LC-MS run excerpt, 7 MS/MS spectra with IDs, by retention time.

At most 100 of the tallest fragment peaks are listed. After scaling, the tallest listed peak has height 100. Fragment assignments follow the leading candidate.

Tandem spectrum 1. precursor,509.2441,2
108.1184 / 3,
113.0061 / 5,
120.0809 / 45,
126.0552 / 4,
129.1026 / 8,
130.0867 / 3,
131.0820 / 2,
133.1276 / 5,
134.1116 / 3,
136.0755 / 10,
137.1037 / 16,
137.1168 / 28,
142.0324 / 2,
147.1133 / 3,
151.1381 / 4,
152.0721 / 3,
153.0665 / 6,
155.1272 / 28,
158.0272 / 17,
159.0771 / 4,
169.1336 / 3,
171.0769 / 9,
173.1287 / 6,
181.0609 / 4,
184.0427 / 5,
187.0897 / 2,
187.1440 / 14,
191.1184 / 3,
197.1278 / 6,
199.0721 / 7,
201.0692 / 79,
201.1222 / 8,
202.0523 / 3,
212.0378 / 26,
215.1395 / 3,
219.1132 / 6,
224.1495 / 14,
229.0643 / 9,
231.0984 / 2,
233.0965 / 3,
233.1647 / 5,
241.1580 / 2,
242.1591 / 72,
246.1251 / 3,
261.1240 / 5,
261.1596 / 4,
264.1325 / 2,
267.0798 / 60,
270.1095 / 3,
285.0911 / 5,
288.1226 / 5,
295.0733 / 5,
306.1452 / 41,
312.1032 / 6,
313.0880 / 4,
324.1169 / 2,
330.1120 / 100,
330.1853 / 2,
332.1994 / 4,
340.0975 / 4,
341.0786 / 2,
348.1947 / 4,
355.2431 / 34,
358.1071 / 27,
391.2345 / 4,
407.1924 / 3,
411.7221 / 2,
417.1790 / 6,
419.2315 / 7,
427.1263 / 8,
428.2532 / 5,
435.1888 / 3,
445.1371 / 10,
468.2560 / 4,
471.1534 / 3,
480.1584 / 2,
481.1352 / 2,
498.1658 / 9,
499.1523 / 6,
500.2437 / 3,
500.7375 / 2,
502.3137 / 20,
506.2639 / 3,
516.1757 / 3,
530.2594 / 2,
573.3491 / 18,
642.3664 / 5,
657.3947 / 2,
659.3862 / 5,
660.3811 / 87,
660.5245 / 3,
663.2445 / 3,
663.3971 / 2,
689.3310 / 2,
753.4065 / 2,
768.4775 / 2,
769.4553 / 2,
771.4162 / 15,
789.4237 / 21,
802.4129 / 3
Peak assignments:
ion	m/z
F immonium	120.0809
int SA-28	131.0820
y1-18	137.1168
y1	155.1272
int SA	159.0771
int LS-28	173.1287
int AF-28	191.1184
a1	201.0692
int LS	201.1222
int AF	219.1132
y2-18	224.1495
int FL-28	233.1647
y2	242.1591
int FL	261.1596
int SAF	306.1452
a2	330.1120
int AFL	332.1994
b2-18	340.0975
int FLS	348.1947
y3	355.2431
b2	358.1071
int SAFL	419.2315
b3-18	427.1263
int ESAF	435.1888
b3	445.1371
b4-18	498.1658
parent-18^2	500.2437
y4	502.3137
b4	516.1757
y5	573.3491
y6-18	642.3664
y6	660.3811
b5	663.2445
y7-18	771.4162
y7	789.4237
Ranked matches:
1. C[+125.0477]ESAFLSK[+8.0142] (prob. 0.90)

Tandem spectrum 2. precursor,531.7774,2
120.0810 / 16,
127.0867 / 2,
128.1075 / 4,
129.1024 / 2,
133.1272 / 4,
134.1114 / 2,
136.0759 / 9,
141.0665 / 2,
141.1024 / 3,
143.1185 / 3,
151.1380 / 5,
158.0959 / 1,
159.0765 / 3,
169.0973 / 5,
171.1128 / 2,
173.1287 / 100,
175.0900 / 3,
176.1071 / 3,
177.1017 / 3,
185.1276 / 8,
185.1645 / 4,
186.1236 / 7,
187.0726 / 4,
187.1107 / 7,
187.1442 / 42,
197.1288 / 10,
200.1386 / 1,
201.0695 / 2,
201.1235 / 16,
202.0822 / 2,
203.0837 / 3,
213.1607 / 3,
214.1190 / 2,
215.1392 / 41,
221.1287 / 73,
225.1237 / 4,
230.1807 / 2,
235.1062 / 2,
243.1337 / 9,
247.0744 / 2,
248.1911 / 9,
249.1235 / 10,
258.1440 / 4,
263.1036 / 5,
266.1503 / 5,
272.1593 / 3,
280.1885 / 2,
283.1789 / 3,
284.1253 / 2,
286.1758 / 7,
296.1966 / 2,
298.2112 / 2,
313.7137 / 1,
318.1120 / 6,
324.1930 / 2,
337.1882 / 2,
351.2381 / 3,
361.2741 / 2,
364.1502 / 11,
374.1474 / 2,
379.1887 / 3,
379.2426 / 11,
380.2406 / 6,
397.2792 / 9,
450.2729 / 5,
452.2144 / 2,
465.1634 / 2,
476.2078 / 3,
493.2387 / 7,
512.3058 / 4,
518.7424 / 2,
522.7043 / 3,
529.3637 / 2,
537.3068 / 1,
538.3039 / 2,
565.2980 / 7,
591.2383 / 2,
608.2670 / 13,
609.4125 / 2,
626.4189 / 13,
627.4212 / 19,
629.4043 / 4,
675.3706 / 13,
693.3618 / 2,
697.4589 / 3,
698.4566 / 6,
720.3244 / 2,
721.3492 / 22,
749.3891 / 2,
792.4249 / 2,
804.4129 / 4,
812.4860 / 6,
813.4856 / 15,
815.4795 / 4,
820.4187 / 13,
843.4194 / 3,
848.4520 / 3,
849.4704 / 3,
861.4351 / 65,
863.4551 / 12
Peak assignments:
ion	m/z
y1-18	133.1272
y1-17	134.1114
y1	151.1380
a2	215.1392
b2-18	225.1237
b2	243.1337
b3-18	324.1930
y3-17	476.2078
y3	493.2387
y4-17	591.2383
y4	608.2670
y5	721.3492
y6	820.4187
Ranked matches:
1. ELVLDNC[+125.0477]K[+4.0251] (prob. 0.90)

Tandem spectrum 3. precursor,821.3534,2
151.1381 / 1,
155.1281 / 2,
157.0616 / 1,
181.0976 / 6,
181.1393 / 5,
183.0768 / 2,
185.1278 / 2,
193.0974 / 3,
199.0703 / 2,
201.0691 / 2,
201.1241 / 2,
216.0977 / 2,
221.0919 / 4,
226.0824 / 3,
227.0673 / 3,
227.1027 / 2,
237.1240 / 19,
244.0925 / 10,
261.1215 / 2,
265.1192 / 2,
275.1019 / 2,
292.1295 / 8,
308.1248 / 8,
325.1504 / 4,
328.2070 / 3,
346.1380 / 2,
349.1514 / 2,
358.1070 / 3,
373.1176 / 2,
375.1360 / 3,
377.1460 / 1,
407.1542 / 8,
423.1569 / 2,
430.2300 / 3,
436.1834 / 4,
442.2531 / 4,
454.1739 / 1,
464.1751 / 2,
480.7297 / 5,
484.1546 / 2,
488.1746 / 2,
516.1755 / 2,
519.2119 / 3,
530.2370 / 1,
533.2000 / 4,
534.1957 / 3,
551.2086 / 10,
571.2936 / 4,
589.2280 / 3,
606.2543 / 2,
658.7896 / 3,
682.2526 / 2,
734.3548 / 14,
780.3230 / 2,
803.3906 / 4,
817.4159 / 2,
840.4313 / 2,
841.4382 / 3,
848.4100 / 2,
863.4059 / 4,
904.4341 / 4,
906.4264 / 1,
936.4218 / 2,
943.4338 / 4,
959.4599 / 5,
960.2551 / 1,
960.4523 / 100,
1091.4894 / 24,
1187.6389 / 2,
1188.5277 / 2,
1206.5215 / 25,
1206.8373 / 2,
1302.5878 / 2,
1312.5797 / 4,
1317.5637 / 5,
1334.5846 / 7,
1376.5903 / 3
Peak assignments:
ion	m/z
y1	181.1393
int GY-28	193.0974
int QD-28	216.0977
int GY	221.0919
int PE	227.1027
int QD	244.0925
int YQ	292.1295
b3	308.1248
y2	328.2070
int GYQ	349.1514
int QDM	375.1360
int YQD	407.1542
b4	436.1834
y3	442.2531
int GYQD	464.1751
y7^2	480.7297
int PEYE	519.2119
b5-18	533.2000
b5	551.2086
y4	571.2936
y10-18^2	658.7896
b6	682.2526
y5	734.3548
int PEYENF	780.3230
y6	863.4059
y7-17	943.4338
y7	960.4523
y8	1091.4894
y9-18	1188.5277
y9	1206.5215
y10-17	1317.5637
y10	1334.5846
Ranked matches:
1. SGYQDMPEYENFR[Label:13C(6)] (prob. 0.99)

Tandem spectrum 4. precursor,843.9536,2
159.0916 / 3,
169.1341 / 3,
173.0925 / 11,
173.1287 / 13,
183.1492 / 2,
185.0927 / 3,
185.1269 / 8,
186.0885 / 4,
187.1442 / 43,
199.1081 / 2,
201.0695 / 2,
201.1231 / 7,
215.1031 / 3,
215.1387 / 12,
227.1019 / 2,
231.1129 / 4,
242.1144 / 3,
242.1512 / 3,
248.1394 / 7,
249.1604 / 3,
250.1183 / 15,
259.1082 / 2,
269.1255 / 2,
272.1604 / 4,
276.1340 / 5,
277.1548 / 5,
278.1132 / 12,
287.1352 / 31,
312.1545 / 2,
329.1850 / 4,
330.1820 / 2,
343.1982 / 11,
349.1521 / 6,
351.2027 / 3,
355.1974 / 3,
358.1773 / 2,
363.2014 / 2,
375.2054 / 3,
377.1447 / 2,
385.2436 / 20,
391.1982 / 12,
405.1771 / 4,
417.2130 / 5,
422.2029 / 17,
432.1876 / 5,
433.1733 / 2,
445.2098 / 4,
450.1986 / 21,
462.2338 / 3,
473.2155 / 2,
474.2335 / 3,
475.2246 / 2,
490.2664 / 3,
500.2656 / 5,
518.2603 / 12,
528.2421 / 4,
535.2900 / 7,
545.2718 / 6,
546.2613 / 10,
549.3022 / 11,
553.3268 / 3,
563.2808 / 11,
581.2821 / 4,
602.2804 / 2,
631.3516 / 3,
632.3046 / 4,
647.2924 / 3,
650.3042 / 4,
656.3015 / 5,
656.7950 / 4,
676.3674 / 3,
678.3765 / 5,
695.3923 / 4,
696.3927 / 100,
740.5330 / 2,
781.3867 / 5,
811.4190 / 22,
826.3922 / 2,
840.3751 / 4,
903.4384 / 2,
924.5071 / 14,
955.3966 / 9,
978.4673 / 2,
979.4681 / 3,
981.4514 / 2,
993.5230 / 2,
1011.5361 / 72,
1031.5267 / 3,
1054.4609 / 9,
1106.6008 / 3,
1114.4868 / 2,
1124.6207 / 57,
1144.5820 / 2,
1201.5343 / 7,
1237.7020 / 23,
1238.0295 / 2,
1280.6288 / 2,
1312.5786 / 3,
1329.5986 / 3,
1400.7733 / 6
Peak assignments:
ion	m/z
b2	173.0925
int IS-28	173.1287
y1	185.1269
int AN	186.0885
int IS	201.1231
int VD	215.1031
int YL-28	249.1604
int NY-28	250.1183
b3-18	269.1255
y2	272.1604
int YL	277.1548
int NY	278.1132
b3	287.1352
int DPV	312.1545
int ANY	349.1521
y3	385.2436
int NYL	391.1982
a4	422.2029
b4-18	432.1876
b4-17	433.1733
b4	450.1986
int ANYL	462.2338
y4	500.2656
a5	535.2900
b5-18	545.2718
b5-17	546.2613
b5	563.2808
b6	676.3674
y6-18	678.3765
y6	696.3927
y7	811.4190
y8	924.5071
y9-18	993.5230
y9	1011.5361
y10-18	1106.6008
y10	1124.6207
y11	1237.7020
y12	1400.7733
Ranked matches:
1. TANYLISIDPVDLSR[Label:13C(6)15N(4)] (prob. 0.99)

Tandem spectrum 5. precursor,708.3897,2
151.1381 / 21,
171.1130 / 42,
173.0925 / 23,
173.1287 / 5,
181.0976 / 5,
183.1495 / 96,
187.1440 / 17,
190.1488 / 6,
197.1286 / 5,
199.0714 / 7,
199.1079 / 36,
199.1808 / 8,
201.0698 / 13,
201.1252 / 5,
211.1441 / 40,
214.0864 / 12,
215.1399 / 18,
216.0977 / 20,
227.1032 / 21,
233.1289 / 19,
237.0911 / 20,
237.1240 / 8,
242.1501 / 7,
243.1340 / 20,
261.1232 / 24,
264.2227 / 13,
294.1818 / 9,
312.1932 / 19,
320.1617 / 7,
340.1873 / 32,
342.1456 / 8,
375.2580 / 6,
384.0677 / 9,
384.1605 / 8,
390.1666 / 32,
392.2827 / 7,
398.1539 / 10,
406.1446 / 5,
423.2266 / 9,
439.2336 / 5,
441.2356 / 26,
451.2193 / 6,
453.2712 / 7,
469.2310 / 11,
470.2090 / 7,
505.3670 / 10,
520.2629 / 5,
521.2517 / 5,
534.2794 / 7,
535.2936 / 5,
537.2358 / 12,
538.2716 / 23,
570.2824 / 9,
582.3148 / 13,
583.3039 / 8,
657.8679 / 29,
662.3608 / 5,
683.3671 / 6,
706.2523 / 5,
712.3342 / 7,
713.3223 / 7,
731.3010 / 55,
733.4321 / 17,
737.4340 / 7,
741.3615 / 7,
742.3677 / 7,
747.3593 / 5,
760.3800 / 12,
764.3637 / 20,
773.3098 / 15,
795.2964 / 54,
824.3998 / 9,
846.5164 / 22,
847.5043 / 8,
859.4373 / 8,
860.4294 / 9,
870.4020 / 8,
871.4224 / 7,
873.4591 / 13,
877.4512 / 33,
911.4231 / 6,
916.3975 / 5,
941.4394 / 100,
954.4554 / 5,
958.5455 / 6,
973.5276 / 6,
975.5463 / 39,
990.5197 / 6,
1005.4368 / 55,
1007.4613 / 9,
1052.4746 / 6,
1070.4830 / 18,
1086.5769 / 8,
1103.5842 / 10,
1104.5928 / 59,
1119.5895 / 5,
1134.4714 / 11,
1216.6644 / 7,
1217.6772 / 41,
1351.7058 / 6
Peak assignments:
ion	m/z
y1	151.1381
a2	171.1130
b2-18	181.0976
b2	199.1079
y2	264.2227
b3-18	294.1818
b3	312.1932
int PLE	340.1873
y3-17	375.2580
y3	392.2827
b4-18	423.2266
b4	441.2356
int PLEE	469.2310
int C[+125.0477]LQ	470.2090
y4	505.3670
b5	570.2824
int PLEEL	582.3148
y10^2	657.8679
b6	683.3671
y5	733.4321
y6	846.5164
b7	911.4231
y7	975.5463
y8-18	1086.5769
y8	1104.5928
y9	1217.6772
Ranked matches:
1. TPLEELC[+125.0477]LQIK[+4.0251] (prob. 0.90)

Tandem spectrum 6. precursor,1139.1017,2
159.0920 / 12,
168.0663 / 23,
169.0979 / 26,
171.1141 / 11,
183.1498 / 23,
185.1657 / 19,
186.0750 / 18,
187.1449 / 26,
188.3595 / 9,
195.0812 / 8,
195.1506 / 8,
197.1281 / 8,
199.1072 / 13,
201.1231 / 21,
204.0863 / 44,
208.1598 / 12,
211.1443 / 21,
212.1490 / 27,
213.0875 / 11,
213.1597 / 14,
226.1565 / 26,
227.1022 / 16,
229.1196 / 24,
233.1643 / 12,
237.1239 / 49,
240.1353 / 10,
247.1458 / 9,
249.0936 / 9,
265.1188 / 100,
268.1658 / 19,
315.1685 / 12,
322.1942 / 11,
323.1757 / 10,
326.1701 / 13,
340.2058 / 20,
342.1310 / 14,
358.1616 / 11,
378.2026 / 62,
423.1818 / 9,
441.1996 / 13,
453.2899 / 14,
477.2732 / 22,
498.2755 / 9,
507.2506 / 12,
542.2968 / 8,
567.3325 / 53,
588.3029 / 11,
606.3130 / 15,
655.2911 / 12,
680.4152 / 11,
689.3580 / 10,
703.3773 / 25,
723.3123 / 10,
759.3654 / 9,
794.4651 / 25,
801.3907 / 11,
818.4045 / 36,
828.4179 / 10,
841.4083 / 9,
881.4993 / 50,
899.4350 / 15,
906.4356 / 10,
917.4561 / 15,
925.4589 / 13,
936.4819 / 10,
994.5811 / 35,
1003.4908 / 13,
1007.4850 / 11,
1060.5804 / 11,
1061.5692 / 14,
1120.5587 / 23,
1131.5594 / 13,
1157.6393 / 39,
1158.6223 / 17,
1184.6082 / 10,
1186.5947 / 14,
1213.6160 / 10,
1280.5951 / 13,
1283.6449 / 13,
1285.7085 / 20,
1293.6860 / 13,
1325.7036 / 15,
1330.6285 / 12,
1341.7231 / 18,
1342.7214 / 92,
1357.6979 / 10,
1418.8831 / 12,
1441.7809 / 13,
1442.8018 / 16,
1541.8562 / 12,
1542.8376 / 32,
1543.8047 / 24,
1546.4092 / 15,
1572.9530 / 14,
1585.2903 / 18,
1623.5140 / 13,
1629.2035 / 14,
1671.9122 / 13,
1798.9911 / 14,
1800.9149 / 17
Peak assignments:
ion	m/z
int IV-28	185.1657
int TV	201.1231
y2	212.1490
int IV	213.1597
int VE	229.1196
a2	237.1239
b2	265.1188
int LSN	315.1685
y3-18	322.1942
y3-17	323.1757
y3	340.2058
int VEE	358.1616
b3	378.2026
y4	453.2899
b4	477.2732
y5	567.3325
b5-18	588.3029
b5	606.3130
y6	680.4152
y7	794.4651
b7-18	818.4045
y8	881.4993
b8-18	917.4561
y9	994.5811
b10	1120.5587
y10	1157.6393
y11	1285.7085
y12-17	1325.7036
y12	1342.7214
y13	1441.7809
y14	1542.8376
y15	1671.9122
y16	1800.9149
Ranked matches:
1. TYIVEETVGQYLSNINLQGK[Label:13C(6)15N(2)] (prob. 0.99)

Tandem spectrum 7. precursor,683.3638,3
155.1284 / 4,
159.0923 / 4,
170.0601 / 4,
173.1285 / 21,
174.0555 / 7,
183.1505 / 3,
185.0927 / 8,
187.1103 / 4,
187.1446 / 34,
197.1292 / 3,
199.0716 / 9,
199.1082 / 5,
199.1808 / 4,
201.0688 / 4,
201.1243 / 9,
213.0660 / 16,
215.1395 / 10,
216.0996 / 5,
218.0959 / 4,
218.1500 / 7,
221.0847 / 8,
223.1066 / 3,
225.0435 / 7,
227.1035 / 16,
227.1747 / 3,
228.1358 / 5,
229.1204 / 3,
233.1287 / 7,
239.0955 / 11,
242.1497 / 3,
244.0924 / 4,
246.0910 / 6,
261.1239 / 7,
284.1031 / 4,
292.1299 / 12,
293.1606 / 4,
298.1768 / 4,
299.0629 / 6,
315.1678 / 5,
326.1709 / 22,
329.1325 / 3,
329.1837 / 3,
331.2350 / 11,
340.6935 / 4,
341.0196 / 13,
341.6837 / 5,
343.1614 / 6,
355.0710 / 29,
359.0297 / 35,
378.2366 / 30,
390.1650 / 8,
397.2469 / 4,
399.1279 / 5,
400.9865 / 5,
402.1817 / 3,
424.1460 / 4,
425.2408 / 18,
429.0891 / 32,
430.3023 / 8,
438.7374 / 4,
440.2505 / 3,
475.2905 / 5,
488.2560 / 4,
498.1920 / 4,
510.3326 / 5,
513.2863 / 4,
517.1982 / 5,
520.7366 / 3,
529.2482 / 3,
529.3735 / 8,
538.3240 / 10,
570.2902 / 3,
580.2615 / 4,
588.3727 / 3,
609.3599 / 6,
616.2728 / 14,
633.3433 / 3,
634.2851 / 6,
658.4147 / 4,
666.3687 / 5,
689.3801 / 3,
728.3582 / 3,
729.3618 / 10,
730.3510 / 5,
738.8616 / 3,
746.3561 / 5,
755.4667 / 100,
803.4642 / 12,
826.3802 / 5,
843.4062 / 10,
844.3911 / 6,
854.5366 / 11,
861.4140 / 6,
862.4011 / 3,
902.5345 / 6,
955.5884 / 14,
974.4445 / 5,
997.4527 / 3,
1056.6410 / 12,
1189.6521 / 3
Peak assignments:
ion	m/z
W immonium	159.0923
y2-17	201.1243
y2	218.1500
int GAD	244.0924
b2	292.1299
int TVP	298.1768
int VPE	326.1709
y3	331.2350
int GADV	343.1614
y7^2	378.2366
b4-18	402.1817
int VPEV	425.2408
y4	430.3023
b5-18	517.1982
y5	529.3735
int PEVVL	538.3240
int PEVVLA	609.3599
b6-18	616.2728
b6	634.2851
y6	658.4147
b7-18	729.3618
y7	755.4667
b8-18	843.4062
b8-17	844.3911
y8	854.5366
b8	861.4140
y9	955.5884
b9-18	974.4445
y10	1056.6410
Ranked matches:
1. TW[Trp->Kynurenin]GADVINMTTVPEVVLAK (prob. 0.90)

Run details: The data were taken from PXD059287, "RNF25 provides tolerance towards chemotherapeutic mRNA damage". The sample under study is from Homo sapiens. The sample: strain: HAP1; material: cells; dose: 5 µM; time: 4 hours; extract: diGly (ubiquitin remnant) peptide enrichment. The proteins were cleaved with trypsin. Fragmentation by HCD; spectra measured on Q Exactive Plus.